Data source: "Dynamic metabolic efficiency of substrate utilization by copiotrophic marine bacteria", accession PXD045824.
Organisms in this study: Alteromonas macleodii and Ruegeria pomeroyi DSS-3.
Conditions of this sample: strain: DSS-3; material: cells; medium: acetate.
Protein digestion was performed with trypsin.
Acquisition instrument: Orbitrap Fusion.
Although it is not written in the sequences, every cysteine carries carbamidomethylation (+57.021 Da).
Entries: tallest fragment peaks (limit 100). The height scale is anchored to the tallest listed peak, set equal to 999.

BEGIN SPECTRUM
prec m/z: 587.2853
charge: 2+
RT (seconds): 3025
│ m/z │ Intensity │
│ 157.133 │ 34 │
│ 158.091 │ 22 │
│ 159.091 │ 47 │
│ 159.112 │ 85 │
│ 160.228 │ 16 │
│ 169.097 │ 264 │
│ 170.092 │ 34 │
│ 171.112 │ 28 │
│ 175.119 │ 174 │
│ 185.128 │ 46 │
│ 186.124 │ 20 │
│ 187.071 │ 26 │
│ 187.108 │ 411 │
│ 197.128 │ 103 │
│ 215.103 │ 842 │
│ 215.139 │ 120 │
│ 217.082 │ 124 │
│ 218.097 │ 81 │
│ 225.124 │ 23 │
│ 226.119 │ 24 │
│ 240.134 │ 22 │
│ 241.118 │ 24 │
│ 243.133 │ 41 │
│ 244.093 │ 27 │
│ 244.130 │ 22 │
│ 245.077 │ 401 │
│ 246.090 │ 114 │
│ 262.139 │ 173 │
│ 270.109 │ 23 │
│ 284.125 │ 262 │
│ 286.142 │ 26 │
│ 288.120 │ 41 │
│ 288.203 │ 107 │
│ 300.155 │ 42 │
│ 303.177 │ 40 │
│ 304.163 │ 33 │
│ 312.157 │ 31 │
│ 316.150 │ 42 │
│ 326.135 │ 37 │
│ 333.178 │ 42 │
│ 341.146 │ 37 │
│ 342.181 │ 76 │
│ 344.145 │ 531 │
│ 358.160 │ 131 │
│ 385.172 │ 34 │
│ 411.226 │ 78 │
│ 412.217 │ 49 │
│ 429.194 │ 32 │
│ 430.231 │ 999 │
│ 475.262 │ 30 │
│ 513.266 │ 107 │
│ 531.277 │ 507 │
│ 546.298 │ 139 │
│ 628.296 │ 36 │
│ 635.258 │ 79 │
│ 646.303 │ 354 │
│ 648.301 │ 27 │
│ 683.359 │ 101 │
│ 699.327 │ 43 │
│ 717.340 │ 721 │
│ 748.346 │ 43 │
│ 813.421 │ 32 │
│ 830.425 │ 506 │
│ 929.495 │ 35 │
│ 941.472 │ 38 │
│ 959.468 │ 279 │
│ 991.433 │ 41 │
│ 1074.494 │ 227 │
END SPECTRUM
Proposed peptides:
  VDELADTPADK: secure, 99%
Chemical formula: C49H80N12O21
Calculated mass: 1172.5561 Da
Error: -0.0 ppm
Neutral mass: 1172.556 Da
Annotation:
157.133 internal LA-CO
169.097 internal PA
185.128 internal LA
187.071 internal AD
187.108 a2+
215.103 b2+
215.139 internal EL-CO
217.082 internal DT
225.124 internal EL-H2O
243.133 internal EL
244.130 y2-H2O+
245.077 internal DE
262.139 y2+
270.109 internal ADT-H2O
284.125 internal PAD
288.120 internal ADT
300.155 internal LAD
316.150 a3+
326.135 b3-H2O+
333.178 y3+
344.145 b3+
358.160 internal DEL
385.172 internal ADTP
412.217 y4-H2O+
429.194 internal DELA
430.231 y4+
513.266 y5-H2O+
531.277 y5+
628.296 y6-H2O+
646.303 y6+
699.327 y7-H2O+
717.340 y7+
830.425 y8+
959.468 y9+
1074.494 y10+